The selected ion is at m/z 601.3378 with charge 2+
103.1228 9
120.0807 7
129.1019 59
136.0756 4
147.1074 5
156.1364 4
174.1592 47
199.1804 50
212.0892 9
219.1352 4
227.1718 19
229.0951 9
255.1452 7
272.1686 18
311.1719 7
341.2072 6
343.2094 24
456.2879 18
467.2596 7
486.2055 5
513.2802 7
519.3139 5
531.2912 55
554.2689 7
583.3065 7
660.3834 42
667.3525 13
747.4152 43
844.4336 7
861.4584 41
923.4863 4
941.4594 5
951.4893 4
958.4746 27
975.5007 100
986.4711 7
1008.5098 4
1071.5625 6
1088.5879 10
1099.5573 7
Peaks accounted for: 272.17 is y2, 343.21 is y3, 660.38 is y6, 747.42 is y7, 861.46 is y8, 975.50 is y9, 1088.59 is y10, 255.15 is y2-NH3, 844.43 is y8-NH3, 958.47 is y9-NH3, 1071.56 is y10-NH3, 199.18 is a2, 229.10 is internal NN, 120.08 is F immonium
Top hit: LLNNSGFIAPR, probability 0.99
PTMs: none | Chemical formula: C54H88N16O15 | Monoisotopic mass: 1200.6615 Da | Error: -0.4 ppm | Bond coverage: 7 of 10 | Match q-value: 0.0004 | Measured neutral mass: 1200.661 Da | Residues whose order the peaks leave open: G6-I8, P10-R11

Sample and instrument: The protease here was trypsin.